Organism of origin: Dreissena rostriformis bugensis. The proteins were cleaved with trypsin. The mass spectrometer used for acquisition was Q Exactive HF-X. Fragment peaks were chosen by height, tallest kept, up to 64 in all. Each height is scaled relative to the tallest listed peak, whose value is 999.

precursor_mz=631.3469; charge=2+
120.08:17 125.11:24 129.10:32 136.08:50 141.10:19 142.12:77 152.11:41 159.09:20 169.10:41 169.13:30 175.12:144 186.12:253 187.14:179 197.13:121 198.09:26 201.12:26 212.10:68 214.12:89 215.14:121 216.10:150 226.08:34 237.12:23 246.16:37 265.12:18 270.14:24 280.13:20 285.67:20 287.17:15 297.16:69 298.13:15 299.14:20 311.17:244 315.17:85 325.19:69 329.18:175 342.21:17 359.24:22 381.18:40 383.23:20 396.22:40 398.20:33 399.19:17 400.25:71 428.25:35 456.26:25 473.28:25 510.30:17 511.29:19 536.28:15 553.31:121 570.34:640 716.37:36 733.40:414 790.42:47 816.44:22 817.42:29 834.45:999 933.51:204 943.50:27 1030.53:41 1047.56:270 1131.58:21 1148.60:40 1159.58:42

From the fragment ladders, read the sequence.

From precursor m/z 631.3469 and charge 2+, the neutral mass comes to 1260.679 Da.

The y-ion series, read from the C-terminus, with a start of 19.018 (water plus a proton):
y1 175.12: +156.10 = R
y2 246.16: +71.04 = A
y3 359.24: +113.08 = L/I
y4 473.28: +114.04 = N
y5 570.34: +97.06 = P
y6 733.40: +163.06 = Y
y7 834.45: +101.05 = T
y8 933.51: +99.06 = V
y9 1047.56: +114.05 = N
y10 1148.60: +101.04 = T
The last y ion falls 113.09 short of MH+, which corresponds to L/I

Starting from a proton (1.007), the b series reads from the N-terminus:
b2 215.14: +214.13 = tentatively L/I + T, order unknown
b3 329.18: +114.04 = N
b4 428.25: +99.07 = V

Spectrum assigned to LTNVTYPNLAR (calc. 1260.683 Da). Caveat: nothing in these steps tells L from I.

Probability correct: 0.99
Fragment assignments: 136.08 imm(Y) | 175.12 y1 | 186.12 int NV-28 | 187.14 a2 | 197.13 b2-18 | 198.09 int TN-18 | 201.12 int VT | 212.10 int PN | 214.12 int NV | 215.14 b2 | 216.10 int TN | 237.12 int TY-28 | 246.16 y2 | 265.12 int TY | 285.67 y5^2+ | 297.16 int TNV-18 | 311.17 b3-18 | 315.17 int TNV | 325.19 int PNL | 329.18 b3 | 342.21 y3-17 | 359.24 y3 | 396.22 int PNLA | 400.25 a4 | 428.25 b4 | 456.26 y4-17 | 473.28 y4 | 553.31 y5-17 | 570.34 y5 | 716.37 y6-17 | 733.40 y6 | 816.44 y7-18 | 817.42 y7-17 | 834.45 y7 | 933.51 y8 | 1030.53 y9-17 | 1047.56 y9 | 1131.58 y10-17 | 1148.60 y10